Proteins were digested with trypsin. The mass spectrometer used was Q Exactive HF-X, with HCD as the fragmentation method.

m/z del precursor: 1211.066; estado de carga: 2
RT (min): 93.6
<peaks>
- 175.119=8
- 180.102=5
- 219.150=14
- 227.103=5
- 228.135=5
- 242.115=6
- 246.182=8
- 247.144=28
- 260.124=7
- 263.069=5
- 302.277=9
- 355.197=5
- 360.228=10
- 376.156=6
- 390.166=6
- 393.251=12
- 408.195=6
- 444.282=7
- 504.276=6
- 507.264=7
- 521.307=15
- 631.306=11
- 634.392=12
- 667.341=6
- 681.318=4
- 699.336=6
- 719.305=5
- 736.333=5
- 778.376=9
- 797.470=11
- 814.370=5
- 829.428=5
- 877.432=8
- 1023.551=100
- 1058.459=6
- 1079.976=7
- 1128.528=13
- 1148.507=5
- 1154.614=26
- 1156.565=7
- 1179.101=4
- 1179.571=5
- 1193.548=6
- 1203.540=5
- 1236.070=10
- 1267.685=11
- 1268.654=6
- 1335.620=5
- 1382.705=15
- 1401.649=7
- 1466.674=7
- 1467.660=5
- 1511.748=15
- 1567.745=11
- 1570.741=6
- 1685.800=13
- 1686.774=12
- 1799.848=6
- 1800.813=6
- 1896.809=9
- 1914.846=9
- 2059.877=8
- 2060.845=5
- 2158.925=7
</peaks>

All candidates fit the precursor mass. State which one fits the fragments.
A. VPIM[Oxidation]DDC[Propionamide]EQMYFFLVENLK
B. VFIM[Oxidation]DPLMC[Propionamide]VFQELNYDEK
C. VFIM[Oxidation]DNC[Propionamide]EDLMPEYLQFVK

C, i.e. VFIM[Oxidation]DNC[Propionamide]EDLMPEYLQFVK. b and y ions matched in the spectrum: 0 for A, 5 for B and 17 for C.

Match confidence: probable
Explained peaks: y2 (246.182); y3 (393.251); y4 (521.307); y5 (634.392); y6 (797.470); y8 (1023.551); y9 (1154.614); y10 (1267.685); y11 (1382.705); y12 (1511.748); y13 (1685.800); y14 (1799.848); y15 (1914.846); b2 (247.144); b3 (360.228); b4 (507.264); b6 (736.333); y4-NH3 (504.276); b6-NH3 (719.305); b10-CH4SO (1203.540); b17-NH3 (2158.925); a2 (219.150); PE internal (227.103); M[Oxidation]D internal (263.069); IM[Oxidation]D internal (376.156); PEY internal (390.166); FIM[Oxidation] internal (408.195); PEYLQ internal (631.306); PEYLQF internal (778.376)